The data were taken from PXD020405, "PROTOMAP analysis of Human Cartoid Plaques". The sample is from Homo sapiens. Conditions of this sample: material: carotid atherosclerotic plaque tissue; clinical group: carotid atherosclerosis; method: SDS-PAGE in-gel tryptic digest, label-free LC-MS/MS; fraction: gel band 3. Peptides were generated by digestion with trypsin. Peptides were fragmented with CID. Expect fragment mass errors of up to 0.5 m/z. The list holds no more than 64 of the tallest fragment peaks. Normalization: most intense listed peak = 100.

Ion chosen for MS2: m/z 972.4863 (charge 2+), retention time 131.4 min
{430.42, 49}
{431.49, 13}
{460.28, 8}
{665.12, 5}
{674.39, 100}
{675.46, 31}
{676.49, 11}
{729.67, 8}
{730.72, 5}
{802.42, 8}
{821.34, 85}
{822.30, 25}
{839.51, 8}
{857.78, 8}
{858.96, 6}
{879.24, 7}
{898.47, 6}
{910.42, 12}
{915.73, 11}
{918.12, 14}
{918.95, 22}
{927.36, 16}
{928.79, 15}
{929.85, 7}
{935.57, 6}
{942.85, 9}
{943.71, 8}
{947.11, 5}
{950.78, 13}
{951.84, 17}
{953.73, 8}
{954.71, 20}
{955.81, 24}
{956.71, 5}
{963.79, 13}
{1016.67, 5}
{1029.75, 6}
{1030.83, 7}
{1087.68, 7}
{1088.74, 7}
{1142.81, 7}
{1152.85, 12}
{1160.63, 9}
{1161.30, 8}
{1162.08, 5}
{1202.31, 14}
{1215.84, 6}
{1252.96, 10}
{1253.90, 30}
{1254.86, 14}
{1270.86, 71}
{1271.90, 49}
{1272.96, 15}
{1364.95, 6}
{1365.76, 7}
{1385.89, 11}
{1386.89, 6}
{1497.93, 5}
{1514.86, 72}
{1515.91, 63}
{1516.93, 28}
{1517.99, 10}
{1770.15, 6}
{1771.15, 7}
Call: (+27.99)-C(+57.02)DRVDQLTAQLADLAAR
How sure: probable, 85%
Competing matches: none
Formula: C79H134N26O29S
Monoisotopic mass: 1942.9531 Da
Error: +2.6 ppm
Share of listed intensity explained: 65%
Cleavages seen: 12 of 16
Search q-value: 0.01
Organism: Homo sapiens
Order taken from the database: C1-D2, A12-D13, L14-A16
Ion assignments:
{430.42, 49} y4
{431.49, 13} y4 M+1
{460.28, 8} b3
{665.12, 5} b11²⁺
{674.39, 100} b5
{675.46, 31} b5 M+1
{676.49, 11} unassigned
{729.67, 8} y7
{730.72, 5} unassigned
{802.42, 8} b6
{821.34, 85} y15²⁺
{822.30, 25} unassigned
{839.51, 8} y8-H2O
{857.78, 8} unassigned
{858.96, 6} unassigned
{879.24, 7} unassigned
{898.47, 6} b7-NH3
{910.42, 12} unassigned
{915.73, 11} unassigned
{918.12, 14} unassigned
{918.95, 22} unassigned
{927.36, 16} unassigned
{928.79, 15} y9
{929.85, 7} y9 M+1
{935.57, 6} unassigned
{942.85, 9} unassigned
{943.71, 8} unassigned
{947.11, 5} unassigned
{950.78, 13} unassigned
{951.84, 17} unassigned
{953.73, 8} unassigned
{954.71, 20} unassigned
{955.81, 24} unassigned
{956.71, 5} unassigned
{963.79, 13} precursor-H2O²⁺
{1016.67, 5} b8
{1029.75, 6} y10
{1030.83, 7} unassigned
{1087.68, 7} b9
{1088.74, 7} unassigned
{1142.81, 7} y11
{1152.85, 12} unassigned
{1160.63, 9} unassigned
{1161.30, 8} unassigned
{1162.08, 5} unassigned
{1202.31, 14} unassigned
{1215.84, 6} b10
{1252.96, 10} unassigned
{1253.90, 30} y12-NH3
{1254.86, 14} y12-NH3 M+1
{1270.86, 71} y12
{1271.90, 49} y12 M+1
{1272.96, 15} unassigned
{1364.95, 6} unassigned
{1365.76, 7} unassigned
{1385.89, 11} y13
{1386.89, 6} y13 M+1
{1497.93, 5} b13-NH3
{1514.86, 72} b13
{1515.91, 63} b13 M+1
{1516.93, 28} unassigned
{1517.99, 10} unassigned
{1770.15, 6} b16
{1771.15, 7} b16 M+1